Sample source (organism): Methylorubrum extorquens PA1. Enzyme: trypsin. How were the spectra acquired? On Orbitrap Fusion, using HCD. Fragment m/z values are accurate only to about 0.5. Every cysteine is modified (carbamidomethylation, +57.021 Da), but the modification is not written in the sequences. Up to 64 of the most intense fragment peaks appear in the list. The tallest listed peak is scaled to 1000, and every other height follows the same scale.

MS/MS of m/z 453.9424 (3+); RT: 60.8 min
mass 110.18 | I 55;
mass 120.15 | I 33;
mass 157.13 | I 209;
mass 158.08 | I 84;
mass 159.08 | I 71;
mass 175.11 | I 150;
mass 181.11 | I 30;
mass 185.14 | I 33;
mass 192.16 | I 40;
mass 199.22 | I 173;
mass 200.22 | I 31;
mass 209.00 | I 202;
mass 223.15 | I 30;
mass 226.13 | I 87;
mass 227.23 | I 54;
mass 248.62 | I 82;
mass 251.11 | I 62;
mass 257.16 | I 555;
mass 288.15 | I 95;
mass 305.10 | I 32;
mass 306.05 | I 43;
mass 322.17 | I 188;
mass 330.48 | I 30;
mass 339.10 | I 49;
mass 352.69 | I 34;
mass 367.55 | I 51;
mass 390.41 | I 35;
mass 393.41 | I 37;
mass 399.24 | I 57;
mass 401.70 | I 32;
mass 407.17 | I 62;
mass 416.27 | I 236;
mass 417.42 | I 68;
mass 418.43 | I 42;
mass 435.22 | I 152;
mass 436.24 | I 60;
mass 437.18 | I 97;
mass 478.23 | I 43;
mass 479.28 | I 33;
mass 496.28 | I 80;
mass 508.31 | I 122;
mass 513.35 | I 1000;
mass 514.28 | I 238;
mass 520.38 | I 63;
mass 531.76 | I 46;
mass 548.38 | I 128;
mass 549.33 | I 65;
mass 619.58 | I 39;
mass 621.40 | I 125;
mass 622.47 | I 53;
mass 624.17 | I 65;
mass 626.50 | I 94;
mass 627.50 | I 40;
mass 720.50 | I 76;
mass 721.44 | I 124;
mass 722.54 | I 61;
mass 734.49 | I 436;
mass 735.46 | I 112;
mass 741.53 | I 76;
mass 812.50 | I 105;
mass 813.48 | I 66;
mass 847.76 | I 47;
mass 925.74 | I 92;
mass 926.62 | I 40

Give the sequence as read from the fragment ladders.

The precursor ion (m/z 453.9424, charge 3+) has a neutral mass of 1358.805 Da.

Stepping through the y ions from the C-terminus, beginning from water plus a proton (19.018):
y1 175.11: +156.09 = R
y2 288.15: +113.04 = L/I
y3 416.27: +128.12 = K/Q
y4 513.35: +97.08 = P
y5 626.50: +113.15 = L/I
y6 741.53: +115.03 = D
y7 812.50: +70.97 = A
What is left from the last y ion to MH+: 547.31 = a stretch that the mass alone does not identify

Here is the b series, read from the N-terminus and starting from a proton (1.007):
b 435.22: +434.21 = a stretch that the mass alone does not identify
b 548.38: +113.16 = L/I
b 734.49: +186.11 = a gap, perhaps W, or A + D, or E + G, or S + V

Putting the steps together: <gap 434.21>LADLP(K/Q)LR. This is not a full sequence. L is written for L/I.

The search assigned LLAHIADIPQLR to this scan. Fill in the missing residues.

LLAH accounts for the 434.21 gap (calc. 434.264).
The whole peptide comes to 1358.803 Da, against 1358.805 measured.

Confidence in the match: 99%
Matched peaks: 110.18: immonium H, 157.13: y1-H2O, 175.11: y1, 199.22: a2, 257.16: y4++, 288.15: y2, 399.24: y3-NH3, 416.27: y3, 417.42: y3 M+1, 435.22: b4, 436.24: b4 M+1, 496.28: y4-NH3, 513.35: y4, 514.28: y4 M+1, 520.38: a5, 531.76: y9++, 548.38: b5, 626.50: y5, 627.50: y5 M+1, 734.49: b7, 735.46: b7 M+1, 741.53: y6, 812.50: y7, 813.48: y7 M+1